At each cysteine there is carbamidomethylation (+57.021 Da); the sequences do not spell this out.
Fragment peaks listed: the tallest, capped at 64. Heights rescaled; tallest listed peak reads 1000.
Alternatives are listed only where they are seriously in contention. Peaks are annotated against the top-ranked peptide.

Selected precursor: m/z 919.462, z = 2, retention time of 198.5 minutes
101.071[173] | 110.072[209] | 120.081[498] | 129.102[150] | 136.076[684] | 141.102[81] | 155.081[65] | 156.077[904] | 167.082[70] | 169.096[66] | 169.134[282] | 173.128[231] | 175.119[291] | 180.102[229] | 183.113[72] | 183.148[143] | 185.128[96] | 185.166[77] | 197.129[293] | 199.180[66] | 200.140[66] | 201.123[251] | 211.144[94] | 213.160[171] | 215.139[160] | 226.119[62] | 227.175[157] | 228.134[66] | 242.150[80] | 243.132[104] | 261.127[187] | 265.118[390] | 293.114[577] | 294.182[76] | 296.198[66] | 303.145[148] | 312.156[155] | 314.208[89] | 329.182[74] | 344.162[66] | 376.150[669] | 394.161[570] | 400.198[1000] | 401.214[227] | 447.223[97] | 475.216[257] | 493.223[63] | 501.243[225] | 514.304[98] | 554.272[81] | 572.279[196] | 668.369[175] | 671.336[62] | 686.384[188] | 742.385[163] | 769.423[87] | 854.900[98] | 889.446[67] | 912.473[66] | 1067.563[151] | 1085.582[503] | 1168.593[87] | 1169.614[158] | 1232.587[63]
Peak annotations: 400.198 y(3)+ | 156.077 y(1)+ | 136.076 immonium Y | 376.150 b(3)-H2O+ | 293.114 b(2)+ | 394.161 b(3)+ | 1085.582 y(10)+ | 120.081 immonium F | 265.118 a(2)+ | 197.129 int PV | 169.134 int PV-CO | 475.216 b(4)-H2O+ | 201.123 int TV | 173.128 int TV-CO | 501.243 y(4)+ | 110.072 immonium H | 572.279 y(5)+ | 261.127 int IM[Oxidation] | 213.160 int VI | 742.385 y(7)+ | 1067.563 y(10)-H2O+ | 303.145 y(2)+ | 514.304 int PVFGI | 185.128 int IA | 314.208 int TVI | 554.272 y(5)-H2O+ | 242.150 int GIA | 185.166 int VI-CO | 183.113 int TV-H2O | 889.446 y(8)+ | 296.198 int TVI-H2O | 344.162 int M[Oxidation]PV | 493.223 b(4)+
Assignment: YETVIM[Oxidation]PVFGIATPFH
Chance of being right: 0.99
Alternative assignments: nothing close
PTMs: oxidation on M6
Chemical formula: C88H128N18O23S
Bond coverage: 11 of 15
Protein match: FACT complex subunit SPT16 (SUPT16H, Q9Y5B9)
Residues: 535-550
Organism: Homo sapiens
Residues the ladder does not order: Y1-E2, I5-M6, P7-V8, G10-I11

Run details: Taxon: Homo sapiens. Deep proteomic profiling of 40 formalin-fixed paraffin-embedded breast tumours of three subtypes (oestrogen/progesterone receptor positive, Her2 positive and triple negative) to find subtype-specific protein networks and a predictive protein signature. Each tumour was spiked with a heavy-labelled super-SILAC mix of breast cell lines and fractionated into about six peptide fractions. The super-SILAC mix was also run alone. Sample conditions: material: breast tumour tissue (FFPE) spiked with super-SILAC mix. The data were collected using HCD fragmentation.